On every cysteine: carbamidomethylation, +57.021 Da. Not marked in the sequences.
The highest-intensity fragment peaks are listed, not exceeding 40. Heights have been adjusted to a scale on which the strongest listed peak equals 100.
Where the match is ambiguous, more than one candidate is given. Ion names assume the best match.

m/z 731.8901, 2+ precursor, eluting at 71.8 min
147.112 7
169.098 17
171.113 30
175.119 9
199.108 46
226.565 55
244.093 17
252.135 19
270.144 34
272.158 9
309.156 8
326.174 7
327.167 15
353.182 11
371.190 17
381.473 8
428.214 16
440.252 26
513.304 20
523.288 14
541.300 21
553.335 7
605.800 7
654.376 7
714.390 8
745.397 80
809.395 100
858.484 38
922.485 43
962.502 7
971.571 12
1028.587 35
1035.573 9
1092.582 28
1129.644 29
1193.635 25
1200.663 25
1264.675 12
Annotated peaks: y1 (175.119), y6 (809.395), y7 (922.485), y8 (1035.573), y9 (1092.582), y10 (1193.635), y11 (1264.675), b2 (199.108), b3 (270.144), b4 (371.190), b5 (428.214), b6 (541.300), b7 (654.376), y6-CH4SO (745.397), y7-CH4SO (858.484), y8-CH4SO (971.571), y9-CH4SO (1028.587), y10-CH4SO (1129.644), b3-H2O (252.135), b4-H2O (353.182), b6-H2O (523.288), a2 (171.113), a6 (513.304), internal PA (169.098), internal TGI (272.158), internal PATG (327.167), internal PATGI (440.252), internal PATGII (553.335)
Interpretation: TPATGIIPYM(+15.99)VQR
Probability: 99%
Mods: oxidation on M10
Theoretical neutral mass: 1461.7650 Da
Bonds covered: 7 of 12
Source protein: Ig-like domain (Group 3) (CBS1_04245, A0ABX5QRR5)
Taxon: Fervidobacterium changbaicum
Order not shown by the fragments: T1-P2, P8-Q12

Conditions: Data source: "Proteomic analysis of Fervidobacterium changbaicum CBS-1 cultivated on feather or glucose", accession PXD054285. Taxonomy: Fervidobacterium changbaicum. Sample details: strain: CBS-1; genome: CP026721. Peptides were produced with trypsin as the protease. Instrument for these spectra: Orbitrap Exploris 480.